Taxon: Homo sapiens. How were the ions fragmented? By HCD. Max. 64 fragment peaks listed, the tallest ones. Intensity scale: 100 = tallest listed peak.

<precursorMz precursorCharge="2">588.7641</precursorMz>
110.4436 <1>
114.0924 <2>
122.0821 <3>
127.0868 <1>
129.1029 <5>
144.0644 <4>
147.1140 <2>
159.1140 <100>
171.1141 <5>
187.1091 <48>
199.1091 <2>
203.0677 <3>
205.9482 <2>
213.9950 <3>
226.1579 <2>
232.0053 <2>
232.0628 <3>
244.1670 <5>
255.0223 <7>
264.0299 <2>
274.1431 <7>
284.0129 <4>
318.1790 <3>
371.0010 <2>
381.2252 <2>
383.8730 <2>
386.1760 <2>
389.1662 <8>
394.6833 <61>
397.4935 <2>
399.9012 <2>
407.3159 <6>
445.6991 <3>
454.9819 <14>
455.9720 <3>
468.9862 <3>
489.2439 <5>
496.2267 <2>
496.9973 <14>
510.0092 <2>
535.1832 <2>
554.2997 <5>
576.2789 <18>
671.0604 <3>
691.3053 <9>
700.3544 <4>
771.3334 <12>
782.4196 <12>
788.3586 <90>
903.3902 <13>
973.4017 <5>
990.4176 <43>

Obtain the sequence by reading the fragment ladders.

The precursor at m/z 588.7641, charge 2+, has a neutral mass of 1175.514 Da.

y ladder, starting at 19.018 for water plus a proton, read from the C-terminus:
y1 147.1140: +128.0962 = K
y3 318.1790: +171.0650 = a gap that may be G + N (this step gives no order)
y5 489.2439: +171.0649 = a gap that may be G + N (this step gives no order)
y6 576.2789: +87.0350 = S
y7 691.3053: +115.0264 = D
y8 788.3586: +97.0533 = P
y9 903.3902: +115.0316 = D
y10 990.4176: +87.0274 = S
Gap from the last y ion to MH+: 186.10 = a gap that may be S + V (this step gives no order)

b ladder from the N-terminus, baseline proton = 1.007:
b2 187.1091: +186.1018 = a gap that may be S + V (this step gives no order)
b3 274.1431: +87.0340 = S
b4 389.1662: +115.0231 = D
b(n) 973.4017: +584.2355 = an open gap
Taking water and the last b ion from MH+ leaves 185.11 = a gap that may be G + K (this step gives no order)

Across the two ladders, b 973.4017 to the complement of y 318.1790: 114.05 = N
Across the two ladders, b 973.4017 to the complement of y 147.1140: 57.01 = G

Sequence with mass gaps: [gap 186.1018]SDPDS[gap 171.0649]NGK.

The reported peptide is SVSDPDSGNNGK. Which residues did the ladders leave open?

SV accounts for the 186.1018 gap (calc. 186.100).
GN accounts for the 171.0649 gap (calc. 171.064).
Calculated mass 1175.505 Da; observed 1175.514 Da.

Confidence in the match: near certain, 99%
Assignments: a2 159.11, y8 788.36, y8(2+) 394.68, b2 187.11, y10 990.42, y6 576.28, y9 903.39, y8-NH3 771.33, y7 691.31, b4 389.17, b3 274.14, y1-H2O 129.10, b10 973.40, y5 489.24, internal SD 203.07, y3 318.18, y1 147.11